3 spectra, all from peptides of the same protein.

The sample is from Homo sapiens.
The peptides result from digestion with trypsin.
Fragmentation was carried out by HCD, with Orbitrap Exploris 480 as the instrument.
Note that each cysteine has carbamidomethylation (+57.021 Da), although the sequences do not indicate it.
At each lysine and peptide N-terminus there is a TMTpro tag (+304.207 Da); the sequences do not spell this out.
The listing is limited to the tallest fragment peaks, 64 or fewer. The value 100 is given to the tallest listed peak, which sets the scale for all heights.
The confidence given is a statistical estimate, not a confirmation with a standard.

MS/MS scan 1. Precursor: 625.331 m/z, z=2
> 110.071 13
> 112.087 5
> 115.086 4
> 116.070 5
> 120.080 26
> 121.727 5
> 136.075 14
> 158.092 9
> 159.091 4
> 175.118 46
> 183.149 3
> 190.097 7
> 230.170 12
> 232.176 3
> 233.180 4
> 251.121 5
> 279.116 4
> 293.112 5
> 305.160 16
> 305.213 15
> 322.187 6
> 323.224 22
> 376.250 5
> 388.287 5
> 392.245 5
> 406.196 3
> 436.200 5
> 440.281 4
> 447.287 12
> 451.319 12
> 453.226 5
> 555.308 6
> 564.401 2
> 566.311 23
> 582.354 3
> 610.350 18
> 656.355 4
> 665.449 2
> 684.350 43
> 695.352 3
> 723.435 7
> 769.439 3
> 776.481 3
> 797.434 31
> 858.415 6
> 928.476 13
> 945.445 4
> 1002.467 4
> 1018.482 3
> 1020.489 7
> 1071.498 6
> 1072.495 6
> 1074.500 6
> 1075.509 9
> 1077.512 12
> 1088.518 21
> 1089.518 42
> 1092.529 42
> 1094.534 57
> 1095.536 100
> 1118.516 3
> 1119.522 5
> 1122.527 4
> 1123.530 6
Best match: SYEIMFR (confidence 0.99)
Matched peaks: 175.118 y1 | 684.350 b3 | 797.434 b4 | 120.080 F immonium | 566.311 y4 | 305.160 y2-NH3 | 305.213 intact tag | 136.075 Y immonium | 928.476 b5 | 158.092 y1-NH3 | 322.187 y2 | 858.415 y6 | 555.308 b2 | 453.226 y3 | 436.200 y3-NH3 | 392.245 b1 | 112.087 R-NH3 immonium | 656.355 a3 | 769.439 a4 | 406.196 int YEI | 695.352 y5

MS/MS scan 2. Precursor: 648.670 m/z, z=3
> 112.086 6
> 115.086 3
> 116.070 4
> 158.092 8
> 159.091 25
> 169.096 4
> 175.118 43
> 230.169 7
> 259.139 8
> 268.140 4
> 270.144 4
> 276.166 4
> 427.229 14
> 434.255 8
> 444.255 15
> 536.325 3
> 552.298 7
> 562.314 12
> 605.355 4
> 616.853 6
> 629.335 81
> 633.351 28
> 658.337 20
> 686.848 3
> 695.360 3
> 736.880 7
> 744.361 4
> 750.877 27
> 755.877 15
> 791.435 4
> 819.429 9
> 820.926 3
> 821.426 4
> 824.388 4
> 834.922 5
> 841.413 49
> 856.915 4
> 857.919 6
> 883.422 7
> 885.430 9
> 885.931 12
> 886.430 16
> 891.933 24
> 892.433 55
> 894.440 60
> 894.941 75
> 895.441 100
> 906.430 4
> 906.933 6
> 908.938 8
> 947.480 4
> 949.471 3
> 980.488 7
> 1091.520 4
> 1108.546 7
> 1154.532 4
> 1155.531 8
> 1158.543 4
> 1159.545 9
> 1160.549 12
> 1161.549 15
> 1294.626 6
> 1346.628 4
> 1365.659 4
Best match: EQAWQRPDGQPATR (confidence 0.99)
Matched peaks: 629.335 y6 | 841.413 y8 | 175.118 y1 | 633.351 b3 | 750.877 b10^2+ | 159.091 W immonium | 658.337 b8^2+ | 444.255 y4 | 755.877 y13^2+ | 427.229 y4-NH3 | 562.314 b2 | 819.429 b4 | 434.255 b1 | 158.092 y1-NH3 | 259.139 y2-NH3 | 1108.546 y10-NH3 | 980.488 y9-NH3 | 552.298 b6^2+ | 112.086 R-NH3 immonium | 1294.626 y11-NH3 | 834.922 b12^2+ | 744.361 y7 | 605.355 a3 | 1365.659 y12-NH3 | 276.166 y2 | 169.096 int PA | 947.480 b5 | 824.388 y8-NH3 | 270.144 int PAT | 791.435 a4 | 686.848 b9^2+

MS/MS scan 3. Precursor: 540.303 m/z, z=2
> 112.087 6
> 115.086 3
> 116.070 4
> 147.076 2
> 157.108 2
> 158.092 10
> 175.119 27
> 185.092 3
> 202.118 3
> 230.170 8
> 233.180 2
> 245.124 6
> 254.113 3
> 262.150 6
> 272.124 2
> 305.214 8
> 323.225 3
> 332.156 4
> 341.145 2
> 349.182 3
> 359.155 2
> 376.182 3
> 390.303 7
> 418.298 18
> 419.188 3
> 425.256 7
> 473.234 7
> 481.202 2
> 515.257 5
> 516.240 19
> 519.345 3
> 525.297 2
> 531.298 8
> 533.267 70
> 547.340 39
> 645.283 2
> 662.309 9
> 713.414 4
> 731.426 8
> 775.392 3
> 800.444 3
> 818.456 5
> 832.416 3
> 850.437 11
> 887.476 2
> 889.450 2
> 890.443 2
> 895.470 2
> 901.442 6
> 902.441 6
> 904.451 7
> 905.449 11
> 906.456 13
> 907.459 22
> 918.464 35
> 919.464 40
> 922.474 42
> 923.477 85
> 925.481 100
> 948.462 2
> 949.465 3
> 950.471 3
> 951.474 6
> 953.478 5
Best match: IEPSSSR (confidence 0.99)
Matched peaks: 533.267 y5 | 547.340 b2 | 175.119 y1 | 516.240 y5-NH3 | 418.298 b1 | 158.092 y1-NH3 | 662.309 y6 | 305.214 intact tag | 731.426 b4 | 531.298 precursor-H2O^2+ | 390.303 a1 | 262.150 y2 | 245.124 y2-NH3 | 112.087 R-NH3 immonium | 515.257 y5-H2O | 818.456 b5 | 332.156 y3-NH3 | 713.414 b4-H2O | 254.113 int PSS-H2O | 519.345 a2 | 419.188 y4-NH3 | 349.182 y3 | 800.444 b5-H2O | 272.124 int PSS | 157.108 y1-H2O | 359.155 int PSSS | 645.283 y6-NH3 | 887.476 b6-H2O

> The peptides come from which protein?
Basement membrane-specific heparan sulfate proteoglycan core protein (HSPG2, P98160).